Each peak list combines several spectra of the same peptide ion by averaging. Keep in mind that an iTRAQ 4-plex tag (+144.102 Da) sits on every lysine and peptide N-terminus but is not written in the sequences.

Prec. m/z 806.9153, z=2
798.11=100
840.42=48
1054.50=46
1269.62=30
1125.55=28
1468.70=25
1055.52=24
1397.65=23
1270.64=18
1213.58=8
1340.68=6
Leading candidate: AGAGSATLSMAYAAAR - 90%
Monoisotopic mass: 1611.8161 Da | Bonds covered: 6 of 15 | Order taken from the database: G4-S5, T7-L8, S9-R16
Explained peaks: p-18(2+) (798.11), y8 (840.42), y10 (1054.50), y13 (1269.62), y11 (1125.55), y10 13C (1055.52), y15 (1397.65), y13 13C (1270.64), y14 (1340.68)

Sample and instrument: The sample was obtained from Arabidopsis thaliana. The peptide ions were fragmented by CID. Fragment masses are of low resolution, good to about 0.5 m/z.